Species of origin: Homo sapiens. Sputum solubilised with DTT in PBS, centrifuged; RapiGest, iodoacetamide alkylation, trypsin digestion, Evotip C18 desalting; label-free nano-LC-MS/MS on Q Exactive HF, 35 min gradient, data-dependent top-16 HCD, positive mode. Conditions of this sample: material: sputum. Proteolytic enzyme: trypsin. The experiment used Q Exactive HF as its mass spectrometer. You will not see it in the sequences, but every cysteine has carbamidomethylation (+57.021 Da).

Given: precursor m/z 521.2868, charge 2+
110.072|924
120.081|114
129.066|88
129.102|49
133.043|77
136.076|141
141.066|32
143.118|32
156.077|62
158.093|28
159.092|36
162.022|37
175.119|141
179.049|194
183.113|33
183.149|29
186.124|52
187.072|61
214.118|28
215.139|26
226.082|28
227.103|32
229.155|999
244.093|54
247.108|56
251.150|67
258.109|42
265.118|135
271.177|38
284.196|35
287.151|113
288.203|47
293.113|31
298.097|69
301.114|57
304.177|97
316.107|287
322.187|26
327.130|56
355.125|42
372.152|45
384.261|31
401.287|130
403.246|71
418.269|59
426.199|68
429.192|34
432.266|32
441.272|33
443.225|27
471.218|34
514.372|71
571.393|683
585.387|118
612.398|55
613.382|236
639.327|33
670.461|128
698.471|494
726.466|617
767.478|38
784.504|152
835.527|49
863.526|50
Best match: FRVPLLHC
Confidence: good, 95%
Mods: only the fixed ones
Error: +0.1 ppm
Share of listed intensity explained: 46%
Cleavages seen: 5 of 7
Species: Homo sapiens
Neutral mass: 1040.559 Da
Peak identities:
m/z 110.07: imm(H)
m/z 120.08: imm(F)
m/z 133.04: imm(C(cam))
m/z 179.05: y1
m/z 287.15: b2-17
m/z 298.10: y2-18
m/z 304.18: b2
m/z 316.11: y2
m/z 403.25: b3
m/z 429.19: y3
m/z 432.27: b7(2+)
m/z 585.39: a5
m/z 613.38: b5
m/z 639.33: y5
m/z 698.47: a6
m/z 726.47: b6
m/z 835.53: a7
m/z 863.53: b7